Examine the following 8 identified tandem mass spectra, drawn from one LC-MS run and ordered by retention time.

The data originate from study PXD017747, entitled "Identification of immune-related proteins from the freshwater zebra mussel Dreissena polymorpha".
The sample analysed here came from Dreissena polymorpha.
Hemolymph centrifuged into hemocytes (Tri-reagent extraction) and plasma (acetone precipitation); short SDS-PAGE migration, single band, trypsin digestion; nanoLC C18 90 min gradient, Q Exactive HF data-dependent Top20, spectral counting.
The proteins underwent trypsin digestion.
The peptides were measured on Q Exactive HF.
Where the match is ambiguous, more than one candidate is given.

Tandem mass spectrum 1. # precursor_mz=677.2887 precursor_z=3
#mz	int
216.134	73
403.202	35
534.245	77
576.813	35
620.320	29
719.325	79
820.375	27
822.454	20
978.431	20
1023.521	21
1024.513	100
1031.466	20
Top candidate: SKQTNM(+15.99)C(+57.02)DAGTTNAMNGGR [0.90]
Chemical formula: C75H128N28O32S3
Organism: Dreissena polymorpha
Assignments: [(216.134, "b_2"), (403.202, "y_4"), (534.245, "y_5"), (719.325, "y_7"), (820.375, "y_8"), (978.431, "y_10"), (1031.466, "y_11-H2O")]

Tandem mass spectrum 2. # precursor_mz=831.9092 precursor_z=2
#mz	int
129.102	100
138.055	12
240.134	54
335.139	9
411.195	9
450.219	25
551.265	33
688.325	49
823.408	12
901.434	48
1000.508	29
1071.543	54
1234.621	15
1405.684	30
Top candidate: EKGNYAVNVHTSSEK [0.99]
Chemical formula: C70H111N21O26
Organism: Dreissena polymorpha
Assignments: [(129.102, "y_1-H2O"), (240.134, "b_2-H2O"), (411.195, "b_4-H2O"), (450.219, "y_4"), (551.265, "y_5"), (688.325, "y_6"), (823.408, "parent-NH3²⁺"), (901.434, "y_8"), (1000.508, "y_9"), (1071.543, "y_10"), (1234.621, "y_11"), (1405.684, "y_13")]

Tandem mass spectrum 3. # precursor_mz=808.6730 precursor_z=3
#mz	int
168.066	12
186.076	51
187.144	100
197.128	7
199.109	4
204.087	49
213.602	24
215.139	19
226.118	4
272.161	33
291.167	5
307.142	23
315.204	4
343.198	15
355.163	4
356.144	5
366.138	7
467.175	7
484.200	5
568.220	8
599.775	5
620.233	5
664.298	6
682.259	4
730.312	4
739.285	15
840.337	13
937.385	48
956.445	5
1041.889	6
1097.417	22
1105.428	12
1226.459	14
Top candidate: TLGAVKC(+57.02)DESHEC(+57.02)PTGNTC(+57.02)C(+57.02)K [0.99]
Chemical formula: C94H154N30O37S4
Organism: Dreissena polymorpha
Assignments: [(187.144, "a_2"), (197.128, "b_2-H2O"), (199.109, "internal-PT"), (215.139, "b_2"), (272.161, "b_3"), (307.142, "y_2"), (315.204, "a_4"), (343.198, "b_4"), (467.175, "y_3"), (568.220, "y_4"), (599.775, "b_11²⁺"), (664.298, "b_12²⁺"), (682.259, "y_5"), (739.285, "y_6"), (840.337, "y_7"), (937.385, "y_8"), (956.445, "b_9-H2O"), (1097.417, "y_9"), (1105.428, "y_19²⁺"), (1226.459, "y_10")]

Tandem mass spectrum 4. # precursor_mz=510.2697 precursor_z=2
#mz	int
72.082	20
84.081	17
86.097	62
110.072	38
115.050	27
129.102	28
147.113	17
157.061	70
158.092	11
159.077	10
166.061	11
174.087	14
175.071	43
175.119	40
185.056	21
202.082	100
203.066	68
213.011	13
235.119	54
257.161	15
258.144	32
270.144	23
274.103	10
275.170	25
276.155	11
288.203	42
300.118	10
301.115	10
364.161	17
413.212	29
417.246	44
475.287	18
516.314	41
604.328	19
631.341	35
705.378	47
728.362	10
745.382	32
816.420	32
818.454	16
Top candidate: SNITESIQK [0.90]
Chemical formula: C42H74N12O17
Organism: Dreissena polymorpha
Assignments: [(84.081, "imm(K-NH3)"), (86.097, "imm(L/I)"), (129.102, "y_1-H2O"), (147.113, "y_1"), (174.087, "a_2"), (185.056, "b_2-NH3"), (202.082, "b_2"), (257.161, "y_2-H2O"), (258.144, "y_2-NH3"), (275.170, "y_2"), (475.287, "y_4"), (604.328, "y_5"), (705.378, "y_6"), (745.382, "b_7"), (818.454, "y_7")]

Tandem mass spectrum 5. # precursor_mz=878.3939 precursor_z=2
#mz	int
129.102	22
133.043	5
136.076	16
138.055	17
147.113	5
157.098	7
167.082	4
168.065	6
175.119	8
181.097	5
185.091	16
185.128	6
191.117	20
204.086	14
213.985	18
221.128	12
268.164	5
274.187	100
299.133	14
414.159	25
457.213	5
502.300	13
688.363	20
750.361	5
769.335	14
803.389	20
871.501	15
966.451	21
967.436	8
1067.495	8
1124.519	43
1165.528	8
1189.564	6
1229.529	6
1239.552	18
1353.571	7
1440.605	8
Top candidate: AFPSNDGTYDADLDVR [0.99]
Chemical formula: C75H110N20O29
Organism: Dreissena polymorpha
Assignments: [(136.076, "imm(Y)"), (157.098, "internal-PS-CO"), (167.082, "internal-PS-H2O"), (175.119, "y_1"), (185.091, "internal-PS"), (191.117, "a_2"), (274.187, "y_2"), (299.133, "internal-PSN"), (414.159, "internal-PSND"), (502.300, "y_4"), (688.363, "y_6"), (769.335, "y_14²⁺"), (803.389, "y_7"), (966.451, "y_8"), (1067.495, "y_9"), (1124.519, "y_10"), (1239.552, "y_11"), (1353.571, "y_12"), (1440.605, "y_13")]

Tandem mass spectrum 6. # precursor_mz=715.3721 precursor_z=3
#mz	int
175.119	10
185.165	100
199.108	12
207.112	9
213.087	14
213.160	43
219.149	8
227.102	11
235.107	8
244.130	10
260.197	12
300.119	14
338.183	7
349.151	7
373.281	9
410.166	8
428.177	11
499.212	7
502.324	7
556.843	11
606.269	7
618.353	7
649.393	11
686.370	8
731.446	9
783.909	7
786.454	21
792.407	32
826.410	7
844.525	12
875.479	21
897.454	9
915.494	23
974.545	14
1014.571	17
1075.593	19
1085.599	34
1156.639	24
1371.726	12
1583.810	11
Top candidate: IVFSNPDSQAAVEHFELLK [0.99]
Chemical formula: C98H150N24O30
Organism: Dreissena polymorpha
Assignments: [(185.165, "a_2"), (207.112, "internal-FS-CO"), (213.087, "internal-PD"), (213.160, "b_2"), (235.107, "internal-FS"), (260.197, "y_2"), (300.119, "internal-PDS"), (349.151, "internal-FSN"), (373.281, "y_3"), (428.177, "internal-PDSQ"), (499.212, "internal-PDSQA"), (502.324, "y_4"), (649.393, "y_5"), (686.370, "y_12²⁺"), (786.454, "y_6"), (792.407, "y_14²⁺"), (915.494, "y_7"), (1014.571, "y_8"), (1085.599, "y_9"), (1156.639, "y_10"), (1371.726, "y_12"), (1583.810, "y_14")]

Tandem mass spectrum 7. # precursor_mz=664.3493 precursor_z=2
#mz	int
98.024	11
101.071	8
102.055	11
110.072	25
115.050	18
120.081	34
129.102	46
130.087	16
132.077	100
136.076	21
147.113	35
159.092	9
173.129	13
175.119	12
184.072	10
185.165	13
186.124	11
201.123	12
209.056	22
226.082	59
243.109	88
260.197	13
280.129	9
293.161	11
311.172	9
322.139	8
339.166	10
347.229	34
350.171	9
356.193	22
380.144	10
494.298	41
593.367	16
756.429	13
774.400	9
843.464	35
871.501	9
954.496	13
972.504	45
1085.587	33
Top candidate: NQLESYVFSLK [0.99]
Chemical formula: C61H94N14O19
Organism: Dreissena polymorpha
Assignments: [(101.071, "imm(Q)"), (102.055, "imm(E)"), (120.081, "imm(F)"), (129.102, "y_1-H2O"), (130.087, "y_1-NH3"), (136.076, "imm(Y)"), (147.113, "y_1"), (173.129, "internal-SL-CO"), (201.123, "internal-SL"), (226.082, "b_2-NH3"), (243.109, "b_2"), (260.197, "y_2"), (339.166, "b_3-NH3"), (347.229, "y_3"), (350.171, "internal-SYV"), (356.193, "b_3"), (380.144, "internal-ESY"), (494.298, "y_4"), (593.367, "y_5"), (756.429, "y_6"), (843.464, "y_7"), (954.496, "y_8-H2O"), (972.504, "y_8"), (1085.587, "y_9")]

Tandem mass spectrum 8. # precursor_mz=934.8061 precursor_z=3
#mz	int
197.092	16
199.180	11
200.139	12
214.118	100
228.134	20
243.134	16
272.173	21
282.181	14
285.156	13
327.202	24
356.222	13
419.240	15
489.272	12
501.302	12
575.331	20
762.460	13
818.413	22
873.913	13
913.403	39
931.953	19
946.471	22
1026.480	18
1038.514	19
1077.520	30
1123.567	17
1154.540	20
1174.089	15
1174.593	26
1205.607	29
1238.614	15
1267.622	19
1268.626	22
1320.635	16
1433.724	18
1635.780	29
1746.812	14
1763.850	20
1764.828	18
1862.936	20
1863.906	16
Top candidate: VNLETGINVVQSDLDKMQNEGVFPR [0.99]
Chemical formula: C120H196N34O41S
Assignments: [(197.092, "b_2-NH3"), (200.139, "internal-NL-CO"), (214.118, "b_2"), (228.134, "internal-NL"), (243.134, "internal-LE"), (272.173, "y_2"), (285.156, "internal-GIN"), (327.202, "b_3"), (419.240, "y_3"), (575.331, "y_5"), (818.413, "y_7"), (873.913, "y_15-NH3²⁺"), (931.953, "y_16²⁺"), (946.471, "y_8"), (1038.514, "y_18²⁺"), (1077.520, "y_9"), (1123.567, "y_20²⁺"), (1174.089, "y_21²⁺"), (1174.593, "y_21²⁺ 13C"), (1205.607, "y_10"), (1238.614, "y_22²⁺"), (1320.635, "y_11"), (1433.724, "y_12"), (1635.780, "y_14"), (1746.812, "y_15-NH3"), (1763.850, "y_15")]